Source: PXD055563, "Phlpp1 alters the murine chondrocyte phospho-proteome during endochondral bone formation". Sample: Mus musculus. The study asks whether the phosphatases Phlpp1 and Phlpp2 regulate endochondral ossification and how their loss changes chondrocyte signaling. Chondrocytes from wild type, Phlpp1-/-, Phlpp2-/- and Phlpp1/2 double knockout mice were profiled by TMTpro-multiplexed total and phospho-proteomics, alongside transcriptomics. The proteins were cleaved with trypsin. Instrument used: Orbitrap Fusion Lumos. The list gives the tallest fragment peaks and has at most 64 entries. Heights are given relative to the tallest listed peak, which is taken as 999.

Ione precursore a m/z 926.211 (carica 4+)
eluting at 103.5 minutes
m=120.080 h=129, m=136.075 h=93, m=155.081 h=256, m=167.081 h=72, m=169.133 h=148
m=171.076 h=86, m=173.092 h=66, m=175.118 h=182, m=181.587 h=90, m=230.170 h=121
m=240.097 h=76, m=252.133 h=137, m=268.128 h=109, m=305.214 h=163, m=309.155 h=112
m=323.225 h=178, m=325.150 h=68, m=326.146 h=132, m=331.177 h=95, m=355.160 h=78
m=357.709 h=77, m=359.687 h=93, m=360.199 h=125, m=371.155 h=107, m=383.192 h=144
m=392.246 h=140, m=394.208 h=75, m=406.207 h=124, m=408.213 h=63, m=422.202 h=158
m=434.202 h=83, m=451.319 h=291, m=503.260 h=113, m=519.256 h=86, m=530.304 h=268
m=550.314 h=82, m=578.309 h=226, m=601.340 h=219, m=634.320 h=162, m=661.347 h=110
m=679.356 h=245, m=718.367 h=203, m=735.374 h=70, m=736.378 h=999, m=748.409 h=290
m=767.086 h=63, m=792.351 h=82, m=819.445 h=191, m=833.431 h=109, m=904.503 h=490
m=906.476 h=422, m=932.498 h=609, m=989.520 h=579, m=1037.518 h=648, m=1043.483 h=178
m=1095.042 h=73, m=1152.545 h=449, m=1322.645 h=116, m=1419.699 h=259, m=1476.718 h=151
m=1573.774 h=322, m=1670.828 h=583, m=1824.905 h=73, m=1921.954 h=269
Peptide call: [+304.2071]-SGETGPVGP[+15.9949]P[+15.9949]GSPGPP[+15.9949]GPPGPPGPGIDMSAFAGLGQR (long shot); alternatively [+304.2071]-SGETGPVGPP[+15.9949]GSP[+15.9949]GP[+15.9949]PGPPGPPGPGIDMSAFAGLGQR (long shot); alternatively [+304.2071]-SGETGPVGP[+15.9949]P[+15.9949]GSP[+15.9949]GPPGPPGPPGPGIDMSAFAGLGQR (long shot); alternatively [+304.2071]-SGETGPVGPP[+15.9949]GSPGP[+15.9949]P[+15.9949]GPPGPPGPGIDMSAFAGLGQR (long shot)
The doubt is over which residue is modified.
Measured neutral mass: 3700.815 Da
Fragment ions for the leading candidate: 120.080 = immonium F, 155.081 = int GP, 171.076 = int GP[+15.9949], 175.118 = y1, 252.133 = int PGP, 268.128 = int GPP[+15.9949], 305.214 = intact tag, 309.155 = int GPPG, 325.150 = int GPP[+15.9949]G, 355.160 = int P[+15.9949]GSP, 360.199 = y3, 371.155 = int P[+15.9949]P[+15.9949]GS, 383.192 = int VGP[+15.9949]P[+15.9949], 392.246 = b1, 406.207 = int PGPPG, 422.202 = int PGPP[+15.9949]G, 503.260 = int PPGPPG, 519.256 = int PGPP[+15.9949]GP, 530.304 = y5, 550.314 = a3, 578.309 = b3, 601.340 = y6, 661.347 = b4-H2O, 679.356 = b4, 718.367 = b5-H2O, 736.378 = b5, 748.409 = y7, 819.445 = y8, 833.431 = b6, 904.503 = a7, 906.476 = y9, 932.498 = b7, 989.520 = b8, 1037.518 = y10, 1095.042 = y23^2, 1152.545 = y11, 1322.645 = y13, 1419.699 = y14, 1476.718 = y15, 1573.774 = y16, 1670.828 = y17, 1824.905 = y19, 1921.954 = y20